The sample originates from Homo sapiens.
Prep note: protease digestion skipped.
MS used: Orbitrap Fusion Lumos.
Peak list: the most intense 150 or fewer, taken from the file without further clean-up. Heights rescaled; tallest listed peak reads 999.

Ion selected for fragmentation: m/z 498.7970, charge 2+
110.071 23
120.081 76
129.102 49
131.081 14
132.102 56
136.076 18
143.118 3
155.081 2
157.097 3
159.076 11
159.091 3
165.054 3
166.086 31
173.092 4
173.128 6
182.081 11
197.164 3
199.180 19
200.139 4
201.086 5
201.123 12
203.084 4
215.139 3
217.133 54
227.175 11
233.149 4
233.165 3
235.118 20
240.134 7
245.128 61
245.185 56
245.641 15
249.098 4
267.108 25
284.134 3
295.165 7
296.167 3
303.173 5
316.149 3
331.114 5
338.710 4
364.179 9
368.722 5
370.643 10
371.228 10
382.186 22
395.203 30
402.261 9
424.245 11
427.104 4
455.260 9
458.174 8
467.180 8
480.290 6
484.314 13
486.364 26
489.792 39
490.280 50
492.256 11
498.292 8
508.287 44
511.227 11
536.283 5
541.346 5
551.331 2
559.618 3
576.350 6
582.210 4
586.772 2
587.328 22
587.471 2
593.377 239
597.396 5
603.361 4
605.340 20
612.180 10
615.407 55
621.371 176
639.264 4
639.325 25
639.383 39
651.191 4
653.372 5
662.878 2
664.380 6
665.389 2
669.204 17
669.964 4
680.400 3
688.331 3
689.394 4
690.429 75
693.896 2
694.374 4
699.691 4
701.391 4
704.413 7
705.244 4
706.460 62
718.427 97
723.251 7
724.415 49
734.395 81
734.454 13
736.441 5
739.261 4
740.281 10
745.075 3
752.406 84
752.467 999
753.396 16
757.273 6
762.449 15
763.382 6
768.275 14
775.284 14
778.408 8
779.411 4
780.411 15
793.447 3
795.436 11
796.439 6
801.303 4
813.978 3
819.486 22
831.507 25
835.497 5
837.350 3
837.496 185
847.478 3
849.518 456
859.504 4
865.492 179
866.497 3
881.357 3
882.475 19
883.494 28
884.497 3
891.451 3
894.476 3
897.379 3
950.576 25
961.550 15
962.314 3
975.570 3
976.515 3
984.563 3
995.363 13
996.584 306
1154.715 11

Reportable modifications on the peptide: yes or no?
None to report.

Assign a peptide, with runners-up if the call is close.
FPHEKLLL
Confidence: confident

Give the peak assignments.
| m/z | ion |
|---|---|
| 110.071 | immonium H |
| 120.081 | immonium F |
| 132.102 | y1 |
| 217.133 | a2 |
| 227.175 | y2-18 |
| 235.118 | internal PH |
| 245.128 | b2 |
| 245.185 | y2 |
| 249.098 | internal HE-18 |
| 267.108 | internal HE |
| 364.179 | b3-18 |
| 371.228 | internal EKL |
| 382.186 | b3 |
| 395.203 | internal HEK |
| 424.245 | b7-18^2 |
| 484.314 | internal EKLL |
| 486.364 | y4 |
| 489.792 | parent-18^2 |
| 490.280 | parent-17^2 |
| 492.256 | internal PHEK |
| 508.287 | internal HEKL |
| 511.227 | b4 |
| 597.396 | y5-18 |
| 605.340 | internal PHEKL |
| 615.407 | y5 |
| 639.325 | b5 |
| 718.427 | internal PHEKLL |
| 724.415 | a6 |
| 734.395 | b6-18 |
| 734.454 | y6-18 |
| 752.406 | b6 |
| 752.467 | y6 |
| 831.507 | y7-18 |
| 837.496 | a7 |
| 847.478 | b7-18 |
| 849.518 | y7 |
| 865.492 | b7 |
| 866.497 | b7 M+1 |
| 996.584 | parent |

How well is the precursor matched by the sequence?
The m/z calculates to 498.7975, so the error is -1.0 ppm.

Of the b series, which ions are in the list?
b2, b3, b4, b5, b6 and b7.

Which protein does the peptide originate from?
Rho guanine nucleotide exchange factor 39 (ARHGEF39, Q8N4T4), residues 304 to 311.